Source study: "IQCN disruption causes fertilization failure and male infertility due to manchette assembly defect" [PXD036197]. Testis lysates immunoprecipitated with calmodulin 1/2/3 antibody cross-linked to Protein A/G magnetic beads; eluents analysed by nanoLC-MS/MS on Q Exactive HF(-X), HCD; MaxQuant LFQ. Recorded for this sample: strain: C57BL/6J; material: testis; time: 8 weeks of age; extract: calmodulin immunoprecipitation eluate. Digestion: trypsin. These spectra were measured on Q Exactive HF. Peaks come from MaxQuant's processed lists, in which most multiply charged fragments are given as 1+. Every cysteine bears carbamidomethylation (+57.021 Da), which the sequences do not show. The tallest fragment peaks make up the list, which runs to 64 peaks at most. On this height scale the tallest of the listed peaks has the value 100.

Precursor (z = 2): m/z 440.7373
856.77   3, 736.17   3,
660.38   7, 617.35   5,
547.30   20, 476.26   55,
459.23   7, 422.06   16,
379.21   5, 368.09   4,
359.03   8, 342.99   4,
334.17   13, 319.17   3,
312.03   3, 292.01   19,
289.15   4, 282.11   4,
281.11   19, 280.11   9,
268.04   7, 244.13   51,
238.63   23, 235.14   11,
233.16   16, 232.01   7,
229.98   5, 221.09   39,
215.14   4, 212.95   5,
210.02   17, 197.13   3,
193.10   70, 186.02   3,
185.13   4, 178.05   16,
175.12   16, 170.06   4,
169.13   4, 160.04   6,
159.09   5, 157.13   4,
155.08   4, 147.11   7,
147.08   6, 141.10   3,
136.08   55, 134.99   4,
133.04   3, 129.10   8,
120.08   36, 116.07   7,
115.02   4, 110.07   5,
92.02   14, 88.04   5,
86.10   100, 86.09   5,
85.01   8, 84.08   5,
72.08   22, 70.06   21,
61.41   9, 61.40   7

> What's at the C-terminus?
The residue is arginine (R).

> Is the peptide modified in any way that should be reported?
Nope.

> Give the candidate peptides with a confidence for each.
GYLAPGFR 0.98

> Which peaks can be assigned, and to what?
86.10 immonium L/I
193.10 a2
136.08 immonium Y
476.26 y4
221.09 b2
120.08 immonium F
238.63 y4++
70.06 immonium P
547.30 y5
175.12 y1
334.17 b3
660.38 y6
459.23 y4-NH3
379.21 y3
155.08 internal PG
157.13 internal LA-CO
185.13 internal LA